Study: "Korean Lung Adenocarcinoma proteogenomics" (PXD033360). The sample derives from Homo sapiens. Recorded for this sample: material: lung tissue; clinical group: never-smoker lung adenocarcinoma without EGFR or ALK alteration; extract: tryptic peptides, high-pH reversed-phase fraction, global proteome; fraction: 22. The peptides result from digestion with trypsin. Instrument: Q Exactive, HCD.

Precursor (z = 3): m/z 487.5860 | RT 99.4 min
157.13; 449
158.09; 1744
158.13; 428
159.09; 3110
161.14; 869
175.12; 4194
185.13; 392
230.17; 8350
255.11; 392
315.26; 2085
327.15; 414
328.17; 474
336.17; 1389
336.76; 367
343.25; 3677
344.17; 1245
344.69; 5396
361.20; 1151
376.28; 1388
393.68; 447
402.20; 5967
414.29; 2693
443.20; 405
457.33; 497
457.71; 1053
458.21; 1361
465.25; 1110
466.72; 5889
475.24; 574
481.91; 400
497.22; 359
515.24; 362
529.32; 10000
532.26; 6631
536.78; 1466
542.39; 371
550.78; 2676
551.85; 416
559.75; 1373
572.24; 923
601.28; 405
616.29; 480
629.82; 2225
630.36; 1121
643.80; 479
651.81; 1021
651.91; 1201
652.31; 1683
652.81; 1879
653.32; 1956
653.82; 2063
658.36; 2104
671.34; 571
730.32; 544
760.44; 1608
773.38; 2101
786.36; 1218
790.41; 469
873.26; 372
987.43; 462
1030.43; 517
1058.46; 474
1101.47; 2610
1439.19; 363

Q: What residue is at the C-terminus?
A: Arginine [R].

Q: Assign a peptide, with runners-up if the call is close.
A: (+229.16)-IADEDRGNWR (99%)

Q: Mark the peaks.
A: 175.12 = y1 +R, 361.20 = y2 +W, 475.24 = y3 +N, 532.26 = y4 +G, 344.69 = y5++ +R, 402.20 = y6++ +D, 466.72 = y7++ +E, 559.75 = y9++ +AD, 343.25 = b1 +(+229.16)-I, 414.29 = b2 +A, 529.32 = b3 +D, 658.36 = b4 +E, 773.38 = b5 +D, 465.25 = b6++ +R, 550.78 = b8++ +GN, 158.09 = y1-NH3, 344.17 = y2-NH3, 458.21 = y3-NH3, 515.24 = y4-NH3, 671.34 = y5-NH3, 336.17 = y5-NH3++, 786.36 = y6-NH3, 393.68 = y6-NH3++, 457.71 = y7-H2O++, 1030.43 = y8-NH3, 1101.47 = y9-NH3, 315.26 = a1, 630.36 = a4, 481.91 = prec-NH3+++, 328.17 = internal-RGN, 443.20 = internal-DRGN, 159.09 = immonium W, 230.17 = whole tag

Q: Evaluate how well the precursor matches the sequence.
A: Calc. m/z 487.5863, error -0.6 ppm.